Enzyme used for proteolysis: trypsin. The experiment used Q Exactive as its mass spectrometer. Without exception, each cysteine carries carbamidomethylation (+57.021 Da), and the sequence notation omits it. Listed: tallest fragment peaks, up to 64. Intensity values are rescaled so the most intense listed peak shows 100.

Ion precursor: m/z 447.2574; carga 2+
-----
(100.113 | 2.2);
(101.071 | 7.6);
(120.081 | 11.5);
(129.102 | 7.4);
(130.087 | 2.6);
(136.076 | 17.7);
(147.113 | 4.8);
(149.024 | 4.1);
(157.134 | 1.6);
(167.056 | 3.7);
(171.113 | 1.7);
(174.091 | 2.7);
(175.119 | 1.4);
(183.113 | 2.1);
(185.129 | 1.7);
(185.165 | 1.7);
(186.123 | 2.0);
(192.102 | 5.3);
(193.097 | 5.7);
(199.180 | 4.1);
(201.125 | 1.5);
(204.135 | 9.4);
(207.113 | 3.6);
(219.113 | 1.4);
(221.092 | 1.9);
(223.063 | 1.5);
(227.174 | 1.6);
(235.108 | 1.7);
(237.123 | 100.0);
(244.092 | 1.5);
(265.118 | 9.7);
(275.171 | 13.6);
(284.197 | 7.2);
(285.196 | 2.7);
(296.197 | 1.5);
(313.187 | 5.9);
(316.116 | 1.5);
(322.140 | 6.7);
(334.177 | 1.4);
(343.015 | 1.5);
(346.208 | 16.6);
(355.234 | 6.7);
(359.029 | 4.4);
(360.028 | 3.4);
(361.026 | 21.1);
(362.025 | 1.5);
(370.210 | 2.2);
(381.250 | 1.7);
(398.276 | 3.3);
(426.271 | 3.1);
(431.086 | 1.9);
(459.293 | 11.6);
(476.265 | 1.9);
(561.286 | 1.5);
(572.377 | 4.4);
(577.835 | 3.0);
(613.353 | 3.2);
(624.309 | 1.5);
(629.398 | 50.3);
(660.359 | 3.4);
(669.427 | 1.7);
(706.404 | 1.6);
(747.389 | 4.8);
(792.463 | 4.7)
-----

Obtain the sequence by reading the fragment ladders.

With m/z 447.2574 and charge 2+, the precursor has a neutral mass of 892.500 Da.

The y ladder begins at 19.018 (water plus a proton) and is read from the C-terminus:
y1 147.113: +128.095 = K
y2 204.135: +57.022 = G
y3 275.171: +71.036 = A
y4 346.208: +71.037 = A
y5 459.293: +113.085 = L/I
y6 572.377: +113.084 = L/I
y7 629.398: +57.021 = G
y8 792.463: +163.065 = Y
From: last y ion; to: whole peptide (MH+); difference: 101.04 = T

b ladder as read from the N-terminus, with a proton (1.007) as the base:
b2 265.118: +264.111 = a gap, perhaps T + Y
b3 322.140: +57.022 = G

For the matched peptide, TYGLIAAGK, the calculated mass is 892.502 Da. Telling L from I takes more than these masses.

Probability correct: 99%
Labelled peaks: 237.123 a2 | 629.398 y7 | 136.076 Y immonium | 346.208 y4 | 275.171 y3 | 459.293 y5 | 265.118 b2 | 204.135 y2 | 129.102 y1-H2O | 284.197 GLI internal | 322.140 b3 | 355.234 GLIA internal | 313.187 IAAG internal | 193.097 YG-CO internal | 147.113 y1 | 792.463 y8 | 572.377 y6 | 199.180 LI-CO internal | 130.087 y1-NH3 | 186.123 y2-H2O | 221.092 YG internal | 171.113 GL internal | 185.129 IA internal | 157.134 IA-CO internal | 227.174 LI internal | 334.177 YGL internal